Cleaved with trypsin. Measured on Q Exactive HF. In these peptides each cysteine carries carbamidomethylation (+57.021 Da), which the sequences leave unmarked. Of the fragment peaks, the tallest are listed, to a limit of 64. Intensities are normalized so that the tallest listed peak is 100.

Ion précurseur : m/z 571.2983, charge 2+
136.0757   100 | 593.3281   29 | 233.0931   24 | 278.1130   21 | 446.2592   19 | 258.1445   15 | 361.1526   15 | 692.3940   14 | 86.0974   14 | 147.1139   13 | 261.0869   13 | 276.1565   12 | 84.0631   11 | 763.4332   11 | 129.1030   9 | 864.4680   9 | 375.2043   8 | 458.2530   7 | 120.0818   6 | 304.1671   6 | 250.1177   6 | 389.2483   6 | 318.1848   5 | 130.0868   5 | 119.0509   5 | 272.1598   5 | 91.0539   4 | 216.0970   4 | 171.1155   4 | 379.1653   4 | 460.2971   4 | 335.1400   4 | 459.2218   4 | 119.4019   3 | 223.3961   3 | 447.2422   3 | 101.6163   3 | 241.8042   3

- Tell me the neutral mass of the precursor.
  It comes to 1140.582 Da, via (m/z − 1.00728) × 2.

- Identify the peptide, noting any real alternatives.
  YNTAVFGIEK
ID confidence: 0.99

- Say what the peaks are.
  [(86.0974, "immonium L/I"), (120.0818, "immonium F"), (129.1030, "y1-18"), (130.0868, "y1-17"), (136.0757, "immonium Y"), (147.1139, "y1"), (216.0970, "int. NT"), (250.1177, "a2"), (258.1445, "y2-18"), (261.0869, "b2-17"), (272.1598, "int. TAV"), (276.1565, "y2"), (278.1130, "b2"), (304.1671, "int. VFG"), (361.1526, "b3-18"), (375.2043, "int. AVFG"), (379.1653, "b3"), (446.2592, "y4"), (593.3281, "y5"), (692.3940, "y6"), (763.4332, "y7"), (864.4680, "y8")]

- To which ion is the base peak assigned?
  The peak at m/z 136.0757 is assigned to immonium Y, which represents the immonium ion of tyrosine.

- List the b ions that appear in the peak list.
  b2 and b3.

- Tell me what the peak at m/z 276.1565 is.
  The peak at m/z 276.1565 comes from y2, that is, the last 2 residues (EK), charge 1+.

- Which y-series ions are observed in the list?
  y1, y2, y4, y5, y6, y7 and y8.